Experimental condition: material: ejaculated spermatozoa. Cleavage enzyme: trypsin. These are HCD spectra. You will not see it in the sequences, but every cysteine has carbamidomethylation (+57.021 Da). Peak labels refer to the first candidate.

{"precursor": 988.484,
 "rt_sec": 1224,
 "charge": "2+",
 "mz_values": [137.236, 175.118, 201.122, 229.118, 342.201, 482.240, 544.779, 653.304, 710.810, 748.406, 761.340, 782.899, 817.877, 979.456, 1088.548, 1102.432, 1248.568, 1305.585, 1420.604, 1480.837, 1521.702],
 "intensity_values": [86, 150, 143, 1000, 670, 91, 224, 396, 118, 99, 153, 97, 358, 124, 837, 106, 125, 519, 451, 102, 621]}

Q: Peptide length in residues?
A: The peptide is 18 residues long.

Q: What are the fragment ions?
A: 175.118 y1, 201.122 a2, 229.118 b2, 342.201 b3, 544.779 y10++, 653.304 y12++, 710.810 y13++, 748.406 y6, 761.340 y14++, 817.877 y15++, 1088.548 y10, 1248.568 y11, 1305.585 y12, 1420.604 y13, 1521.702 y14

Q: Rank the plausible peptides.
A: EVILTN[Deamidated]GCPGGESKCVVR (0.99)